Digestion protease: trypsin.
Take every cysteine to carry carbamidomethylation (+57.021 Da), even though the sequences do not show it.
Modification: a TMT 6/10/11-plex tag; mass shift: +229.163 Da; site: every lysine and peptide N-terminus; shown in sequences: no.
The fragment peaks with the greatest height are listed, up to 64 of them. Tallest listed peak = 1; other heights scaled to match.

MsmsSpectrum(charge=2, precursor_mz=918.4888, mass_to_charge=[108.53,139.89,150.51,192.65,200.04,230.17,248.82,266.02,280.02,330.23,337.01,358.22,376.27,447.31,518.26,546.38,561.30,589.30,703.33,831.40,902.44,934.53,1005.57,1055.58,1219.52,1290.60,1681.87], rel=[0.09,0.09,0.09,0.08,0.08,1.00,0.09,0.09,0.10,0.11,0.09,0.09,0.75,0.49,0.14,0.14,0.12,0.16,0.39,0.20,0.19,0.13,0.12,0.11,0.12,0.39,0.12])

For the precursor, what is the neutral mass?
Evaluating 2 × (m/z − 1.00728) gives 1834.963 Da.

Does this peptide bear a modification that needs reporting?
Nope.

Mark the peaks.
- 230.17: intact tag
- 330.23: a2
- 358.22: b2
- 376.27: y1
- 447.31: y2
- 518.26: b3
- 546.38: y3
- 561.30: a4
- 589.30: b4
- 703.33: b5
- 831.40: b6
- 902.44: b7
- 934.53: y7
- 1005.57: y8
- 1290.60: b11

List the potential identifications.
GACANQASETAVAK (secure, 99%)

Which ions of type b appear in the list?
b2, b3, b4, b5, b6, b7 and b11.

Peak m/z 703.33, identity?
Assignment for m/z 703.33: b5, i.e. the first 5 residues (GACAN), charge 1+.

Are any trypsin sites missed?
No missed sites.